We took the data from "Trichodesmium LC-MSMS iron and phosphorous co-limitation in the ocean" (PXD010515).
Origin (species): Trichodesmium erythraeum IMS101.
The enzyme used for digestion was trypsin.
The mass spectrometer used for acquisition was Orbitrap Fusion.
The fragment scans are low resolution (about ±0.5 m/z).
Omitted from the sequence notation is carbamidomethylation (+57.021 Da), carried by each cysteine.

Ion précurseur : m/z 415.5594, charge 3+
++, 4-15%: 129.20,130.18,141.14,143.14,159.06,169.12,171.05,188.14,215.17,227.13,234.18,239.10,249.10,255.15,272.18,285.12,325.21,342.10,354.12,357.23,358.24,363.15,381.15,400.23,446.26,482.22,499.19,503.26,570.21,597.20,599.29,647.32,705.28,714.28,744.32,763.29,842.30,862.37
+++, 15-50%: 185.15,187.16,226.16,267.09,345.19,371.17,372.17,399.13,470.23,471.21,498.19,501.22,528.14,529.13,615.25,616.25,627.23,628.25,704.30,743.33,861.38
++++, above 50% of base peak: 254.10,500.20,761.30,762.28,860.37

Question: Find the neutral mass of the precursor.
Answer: Using (m/z − 1.00728) × 3, the mass is 1243.656 Da.

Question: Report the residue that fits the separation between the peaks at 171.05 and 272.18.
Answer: The difference is 101.13, which corresponds to threonine (T), residue mass 101.05.

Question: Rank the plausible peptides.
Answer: IGTIVGGFHESK (confident, 99%)

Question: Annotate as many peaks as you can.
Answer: 761.30: y7 | 762.28: y7 iso1 | 860.37: y8 | 500.20: y4 | 254.10: b3-H2O | 345.19: y3-H2O | 501.22: y4 iso1 | 704.30: y6 | 171.05: b2 | 381.15: y7++ | 234.18: y2 | 272.18: b3 | 363.15: y3 | 647.32: y5 | 482.22: y4-H2O | 325.21: y9+++ | 143.14: a2